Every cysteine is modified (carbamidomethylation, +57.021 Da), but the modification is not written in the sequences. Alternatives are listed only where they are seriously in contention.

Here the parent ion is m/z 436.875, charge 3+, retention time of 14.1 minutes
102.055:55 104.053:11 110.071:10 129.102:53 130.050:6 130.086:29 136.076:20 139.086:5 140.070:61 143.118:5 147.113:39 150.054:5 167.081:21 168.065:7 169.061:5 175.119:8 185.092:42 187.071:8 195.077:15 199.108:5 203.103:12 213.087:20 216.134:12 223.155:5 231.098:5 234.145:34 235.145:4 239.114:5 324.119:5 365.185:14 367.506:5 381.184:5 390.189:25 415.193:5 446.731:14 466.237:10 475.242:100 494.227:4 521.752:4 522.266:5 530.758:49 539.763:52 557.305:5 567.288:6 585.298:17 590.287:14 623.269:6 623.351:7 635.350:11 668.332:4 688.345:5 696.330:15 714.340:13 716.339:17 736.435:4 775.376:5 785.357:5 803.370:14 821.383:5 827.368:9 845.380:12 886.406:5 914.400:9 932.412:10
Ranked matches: {"ETEGLRQ[Deamidated]EMSK": "99%"}
PTMs: deamidation on Q7
Elemental formula: C52H89N15O22S
Calculated mass: 1307.6027 Da
Explained intensity: 59%
Bond coverage: 10 of 10
Protein match: Apolipoprotein A-I (APOA1, P02647)
Location: 102-112
Protein's organism: Homo sapiens
Matched peaks:
475.24 y8++
102.06 a1
129.10 y1-H2O
539.76 y9++
530.76 y9-H2O++
147.11 y1
234.15 y2
130.09 y1-NH3
390.19 y6++
213.09 b2-H2O
365.19 y3
590.29 y10++
446.73 y7++
216.13 y2-H2O
203.10 a2
104.05 M immonium
466.24 y8-H2O++
187.07 int. EG
623.27 y5
169.06 int. EG-H2O
231.10 b2
415.19 int. RQ[Deamidated]E
381.18 y6-H2O++
494.23 y4
668.33 b6-H2O

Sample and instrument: Material from Homo sapiens was analysed. Conditions of this sample: material: right atrium biopsy; clinical group: mitral valve regurgitation; fraction: 5. Proteolysis was carried out with trypsin. Fragmentation by HCD; spectra measured on Q Exactive.